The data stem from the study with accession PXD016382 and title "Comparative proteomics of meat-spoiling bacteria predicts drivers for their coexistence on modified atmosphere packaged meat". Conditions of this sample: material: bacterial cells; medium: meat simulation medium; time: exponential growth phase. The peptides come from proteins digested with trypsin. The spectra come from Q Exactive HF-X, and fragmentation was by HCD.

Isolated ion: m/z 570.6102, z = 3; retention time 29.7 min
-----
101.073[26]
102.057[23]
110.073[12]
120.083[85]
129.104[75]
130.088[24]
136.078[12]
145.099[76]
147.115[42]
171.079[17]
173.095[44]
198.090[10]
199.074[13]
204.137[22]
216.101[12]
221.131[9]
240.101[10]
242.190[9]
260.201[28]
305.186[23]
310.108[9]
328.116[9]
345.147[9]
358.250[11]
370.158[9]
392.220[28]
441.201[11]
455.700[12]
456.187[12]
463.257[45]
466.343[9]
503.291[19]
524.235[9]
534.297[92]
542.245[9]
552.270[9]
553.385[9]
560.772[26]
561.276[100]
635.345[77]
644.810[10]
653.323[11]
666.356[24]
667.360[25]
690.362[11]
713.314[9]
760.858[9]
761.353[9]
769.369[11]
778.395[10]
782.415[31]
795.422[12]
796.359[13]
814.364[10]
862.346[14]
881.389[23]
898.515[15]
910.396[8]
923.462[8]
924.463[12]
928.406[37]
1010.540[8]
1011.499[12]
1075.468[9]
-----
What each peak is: 147.115 y1+, 204.137 y2+, 305.186 y3+, 392.220 y4+, 463.257 y5+, 534.297 y6+, 635.345 y7+, 782.415 y8+, 653.323 y13++, 769.369 y15++, 173.095 b2+, 542.245 b5+, 713.314 b7+, 814.364 b8+, 928.406 b9+, 129.104 y1-H2O+, 130.088 y1-NH3+, 644.810 y13-NH3++, 760.858 y15-NH3++, 524.235 b5-H2O+, 796.359 b8-H2O+, 910.396 b9-H2O+, 455.700 b9-H2O++, 145.099 a2+, 370.158 int TMH, 441.201 int ATMH, 110.073 imm(H), 120.083 imm(F), 761.353 y15-NH3++ isotope
Sequences that fit:
1. TATMHGNTNFTAASTGK, 0.99
Modified residues: none
Elemental formula: C70H112N22O26S
Calculated monoisotopic mass: 1708.7839 Da
Share of listed intensity explained: 60%
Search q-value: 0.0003
Measured neutral mass: 1708.809 Da
Order not fixed by the main ion series: T1-A2, T3-M4, G6-N7
Probable co-eluting peptide: QSEQYNELK (2+), giving 216.101 b2+, 260.201 y2+, 345.147 b3+, 503.291 y4+, 666.356 y5+, 923.462 y7+